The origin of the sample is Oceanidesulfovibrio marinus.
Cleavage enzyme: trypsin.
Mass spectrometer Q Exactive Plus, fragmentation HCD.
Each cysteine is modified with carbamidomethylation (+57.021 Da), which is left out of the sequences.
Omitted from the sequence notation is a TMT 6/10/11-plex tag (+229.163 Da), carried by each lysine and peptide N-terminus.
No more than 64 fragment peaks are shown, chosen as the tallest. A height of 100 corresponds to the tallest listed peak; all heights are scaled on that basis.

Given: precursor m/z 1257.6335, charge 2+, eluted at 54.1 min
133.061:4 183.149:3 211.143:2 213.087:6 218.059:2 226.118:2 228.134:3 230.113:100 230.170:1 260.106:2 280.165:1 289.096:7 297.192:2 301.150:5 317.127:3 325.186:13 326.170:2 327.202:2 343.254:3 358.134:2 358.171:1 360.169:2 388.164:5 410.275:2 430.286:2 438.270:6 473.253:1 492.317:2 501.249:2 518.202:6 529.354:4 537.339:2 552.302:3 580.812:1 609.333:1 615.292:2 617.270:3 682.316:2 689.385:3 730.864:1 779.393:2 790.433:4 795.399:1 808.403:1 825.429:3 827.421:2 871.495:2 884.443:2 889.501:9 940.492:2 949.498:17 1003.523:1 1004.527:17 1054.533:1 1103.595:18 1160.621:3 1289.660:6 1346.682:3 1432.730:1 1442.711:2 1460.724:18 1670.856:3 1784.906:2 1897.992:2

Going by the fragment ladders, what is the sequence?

The 2+ precursor at m/z 1257.6335 corresponds to a neutral mass of 2513.252 Da.

y-ion series, C-terminus onward, starting at 19.018 (water plus a proton):
y1 133.061: +114.043 = N
y2 230.113: +97.052 = P
y3 301.150: +71.037 = A
y4 358.171: +57.021 = G
y5 518.202: +160.031 = C(+57.02)
y6 617.270: +99.068 = V
y? 1054.533: +437.263 = a gap of unknown composition
MH+ - last y ion: 1459.73 = a gap of unknown composition

Reading the b ions from the N-terminus, with a proton (1.007) as the start:
b1 343.254: +342.247 = L/I with the terminal +229.16
b2 430.286: +87.032 = S
b3 529.354: +99.068 = V
b4 689.385: +160.031 = C(+57.02)
b5 790.433: +101.048 = T
b6 889.501: +99.068 = V
b7 1004.527: +115.026 = D
b8 1103.595: +99.068 = V
b9 1160.621: +57.026 = G
b10 1289.660: +129.039 = E
b11 1346.682: +57.022 = G
b12 1460.724: +114.042 = N
b14 1670.856: +210.132 = tentatively L/I + P, order unknown
b15 1784.906: +114.050 = N
b16 1897.992: +113.086 = L/I

Result: LSVCTVDVGEGN[210.132 Da]NLVCGAPN, incomplete where a mass is shown. L stands for leucine or isoleucine, which have the same mass.

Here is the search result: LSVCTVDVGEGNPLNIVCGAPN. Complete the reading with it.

210.132 Da is PL, whose residues add up to 210.137.
Calculated mass 2513.246 Da; observed 2513.252 Da.

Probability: 0.99
Fragment matches:
133.061	y1
183.149	internal PL-CO
211.143	internal PL
213.087	y2-NH3
218.059	internal CG
226.118	internal GAP
228.134	internal LN
230.113	y2
230.170	tag ion
260.106	internal VC
289.096	internal CGA
301.150	y3
317.127	internal VCG
325.186	internal NPL
327.202	internal NIV
343.254	b1
358.134	internal GEGN
358.171	y4
388.164	internal VCGA
430.286	b2
438.270	internal PLNI
518.202	y5
529.354	b3
537.339	internal PLNIV
617.270	y6
689.385	b4
790.433	b5
871.495	b6-H2O
889.501	b6
1004.527	b7
1054.533	y10
1103.595	b8
1160.621	b9
1289.660	b10
1346.682	b11
1432.730	a12
1442.711	b12-H2O
1460.724	b12
1670.856	b14
1784.906	b15
1897.992	b16